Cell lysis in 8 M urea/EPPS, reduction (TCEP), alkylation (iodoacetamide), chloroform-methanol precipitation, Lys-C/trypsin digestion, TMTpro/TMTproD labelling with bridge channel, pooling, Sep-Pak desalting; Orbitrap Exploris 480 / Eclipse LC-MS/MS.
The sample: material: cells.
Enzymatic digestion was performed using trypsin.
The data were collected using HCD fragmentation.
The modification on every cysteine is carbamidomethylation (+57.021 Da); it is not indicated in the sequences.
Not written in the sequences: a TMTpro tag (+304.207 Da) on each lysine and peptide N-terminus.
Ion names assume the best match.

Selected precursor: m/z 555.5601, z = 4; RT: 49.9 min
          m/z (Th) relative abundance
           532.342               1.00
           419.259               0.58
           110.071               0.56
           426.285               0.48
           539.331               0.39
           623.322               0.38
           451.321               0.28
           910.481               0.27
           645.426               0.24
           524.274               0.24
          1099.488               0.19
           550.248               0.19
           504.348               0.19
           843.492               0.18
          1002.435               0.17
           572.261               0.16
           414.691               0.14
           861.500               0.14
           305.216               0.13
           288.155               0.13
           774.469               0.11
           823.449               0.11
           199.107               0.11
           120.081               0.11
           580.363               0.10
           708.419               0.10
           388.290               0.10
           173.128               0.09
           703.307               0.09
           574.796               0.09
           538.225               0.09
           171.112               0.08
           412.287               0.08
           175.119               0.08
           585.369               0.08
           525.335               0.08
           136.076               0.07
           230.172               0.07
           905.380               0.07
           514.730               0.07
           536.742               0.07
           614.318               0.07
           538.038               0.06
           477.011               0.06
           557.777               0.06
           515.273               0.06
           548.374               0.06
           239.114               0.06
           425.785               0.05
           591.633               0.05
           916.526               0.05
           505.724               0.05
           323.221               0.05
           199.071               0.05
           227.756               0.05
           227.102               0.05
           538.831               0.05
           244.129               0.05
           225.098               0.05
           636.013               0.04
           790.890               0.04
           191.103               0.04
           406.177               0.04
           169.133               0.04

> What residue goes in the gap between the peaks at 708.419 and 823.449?
The gap comes to 115.030. The residue that fits is aspartate (D), residue mass 115.027.

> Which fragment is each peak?
110.071: immonium H, 171.112: internal PT-CO, 199.107: internal PT, 225.098: internal HS, 239.114: internal TH, 305.216: intact tag, 419.259: b1, 451.321: y1, 504.348: a2, 515.273: y6-H2O²⁺, 524.274: y6²⁺, 532.342: b2, 538.225: internal PTHSD, 574.796: y7²⁺, 580.363: y2, 614.318: y8-H2O²⁺, 623.322: y8²⁺, 645.426: b3, 708.419: y3, 774.469: b4, 823.449: y4, 843.492: b5-H2O, 861.500: b5, 910.481: y5

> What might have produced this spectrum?
NLLESIPTHSDQEK 99%